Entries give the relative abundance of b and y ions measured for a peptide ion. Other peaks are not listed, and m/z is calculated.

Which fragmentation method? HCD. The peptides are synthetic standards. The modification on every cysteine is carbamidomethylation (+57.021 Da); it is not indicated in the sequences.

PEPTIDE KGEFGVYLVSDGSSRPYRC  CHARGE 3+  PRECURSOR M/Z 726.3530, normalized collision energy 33
179.048:10[y1] 186.124:11[b2] 298.136:7[y4(2+)] 315.166:14[b3] 335.150:2[y2]
462.235:10[b4] 491.730:100[y8(2+)] 519.256:4[b5] 549.243:3[y9(2+)] 592.759:8[y10(2+)]
595.266:16[y4] 618.325:11[b6] 642.294:12[y11(2+)] 698.836:17[y12(2+)] 780.367:42[y13(2+)]
781.388:20[b7] 791.897:1[b15(2+)] 829.901:11[y14(2+)] 858.412:38[y15(2+)] 894.472:5[b8]
931.946:27[y16(2+)] 982.452:5[y8] 993.540:1[b9] 996.468:10[y17(2+)] 1024.978:44[y18(2+)]
1195.599:2[b11]

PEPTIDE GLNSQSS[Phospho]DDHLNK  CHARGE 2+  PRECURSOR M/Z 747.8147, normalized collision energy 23
147.113:20[y1] 171.113:11[b2] 261.156:42[y2] 285.156:18[b3] 372.188:23[b4]
374.240:18[y3] 511.299:21[y4] 605.740:16[y10(2+)] 626.326:16[y5] 662.762:100[y11(2+)]
674.762:11[b12(2+)] 995.383:47[y8] 1210.474:15[y10] 1234.474:21[b11] 1348.516:19[b12]

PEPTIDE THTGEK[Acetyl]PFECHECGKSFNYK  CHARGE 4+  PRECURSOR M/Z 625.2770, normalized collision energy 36
147.113:25[y1] 239.114:100[b2] 310.176:25[y2] 340.162:22[b3] 348.669:11[b6(2+)]
357.170:5[b9(3+)] 397.183:4[b4] 424.219:12[y3] 502.237:3[y8(2+)] 526.226:24[b5]
571.287:10[y4] 601.592:14[y14(3+)] 635.288:13[y10(2+)] 658.320:25[y5] 696.331:40[b6]
715.303:22[y11(2+)] 779.824:27[y12(2+)] 786.414:3[y6] 843.436:10[y7] 853.359:30[y13(2+)]
901.885:55[y14(2+)] 1003.467:21[y8] 1132.509:14[y9] 1269.568:14[y10]

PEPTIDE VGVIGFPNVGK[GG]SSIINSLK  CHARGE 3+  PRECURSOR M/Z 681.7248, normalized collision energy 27
147.113:1[y1] 157.097:6[b2] 256.166:30[b3] 260.197:1[y2] 347.229:2[y3]
369.250:6[b4] 426.271:2[b5] 461.272:5[y4] 552.325:2[y9(2+)] 573.340:3[b6]
574.356:6[y5] 580.835:3[y10(2+)] 630.370:3[y11(2+)] 687.440:3[y6] 735.917:100[y13(2+)]
774.472:6[y7] 784.435:2[b8] 809.452:20[y14(2+)] 837.962:58[y15(2+)] 861.504:13[y8]
894.504:46[y16(2+)] 944.039:4[y17(2+)] 972.549:14[y18(2+)] 1103.642:2[y9] 1160.663:14[y10]
1259.732:3[y11] 1373.775:1[y12] 1470.828:4[y13]

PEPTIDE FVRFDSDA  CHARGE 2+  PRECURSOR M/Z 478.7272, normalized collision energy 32
205.082:29[y2] 247.144:12[b2] 333.174:7[b5(2+)] 403.245:22[b3] 550.314:7[b4]
665.341:81[b5] 710.310:44[y6] 752.373:39[b6] 809.379:16[y7] 867.400:100[b7]

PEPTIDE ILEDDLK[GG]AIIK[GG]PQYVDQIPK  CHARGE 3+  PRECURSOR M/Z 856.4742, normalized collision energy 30
147.113:5[y1] 227.175:31[b2] 244.166:39[y2] 356.218:12[b3] 357.250:5[y3]
471.245:3[b4] 485.308:7[y4] 544.293:32[y9(2+)] 586.272:14[b5] 600.335:7[y5]
665.362:22[y10(2+)] 721.904:3[y11(2+)] 740.922:3[b11(2+)] 862.467:15[y7] 935.033:8[y14(2+)]
941.494:9[b7] 990.525:4[y8] 1012.531:22[b8] 1087.578:100[y9] 1106.602:9[y17(2+)]
1125.615:24[b9] 1171.124:8[y18(2+)] 1227.666:3[y19(2+)] 1238.699:11[b10] 1329.716:12[y10]
1442.800:6[y11] 1480.837:6[b11]

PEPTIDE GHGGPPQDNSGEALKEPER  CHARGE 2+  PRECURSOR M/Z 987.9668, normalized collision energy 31
175.119:21[y1] 195.088:30[b2] 252.109:22[b3] 309.131:23[b4] 401.214:76[y3]
406.183:14[b5] 530.257:29[y4] 631.295:9[b7] 658.352:20[y5] 723.342:3[b15(2+)]
746.322:15[b8] 771.436:8[y6] 785.379:16[y14(2+)] 833.905:100[y15(2+)] 842.473:17[y7]
860.365:4[b9] 862.416:18[y16(2+)] 890.927:55[y17(2+)] 959.456:12[y18(2+)] 1028.537:13[y9]
1115.569:13[y10] 1133.461:4[b12] 1204.498:3[b13] 1229.612:33[y11] 1317.582:5[b14]
1344.639:12[y12] 1569.750:21[y14] 1574.719:6[b16] 1666.803:10[y15] 1723.825:6[y16]
1780.846:14[y17]

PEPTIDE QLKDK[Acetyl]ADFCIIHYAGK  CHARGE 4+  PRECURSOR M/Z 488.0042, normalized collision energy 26
147.113:11[y1] 204.134:16[y2] 242.150:5[b2] 275.171:14[y3] 288.150:15[y5(2+)]
321.169:2[y8(3+)] 328.192:1[b5(2+)] 330.175:2[b8(3+)] 344.692:15[y6(2+)] 363.711:3[b6(2+)]
370.192:10[y9(3+)] 401.235:16[y7(2+)] 408.534:4[y10(3+)] 432.213:1[y11(3+)] 438.235:40[y4]
481.250:78[y8(2+)] 485.272:79[b4] 488.915:6[y12(3+)] 494.759:9[b8(2+)] 554.784:81[y9(2+)]
569.956:32[y14(3+)] 574.774:3[b9(2+)] 575.294:72[y5] 601.635:14[b15(3+)] 607.650:23[y15(3+)]
612.298:100[y10(2+)] 647.816:31[y11(2+)] 655.377:4[b5] 688.378:53[y6] 726.414:3[b6]
790.382:5[y13(2+)] 801.462:25[y7] 841.441:1[b7] 961.492:15[y8] 1108.561:1[y9]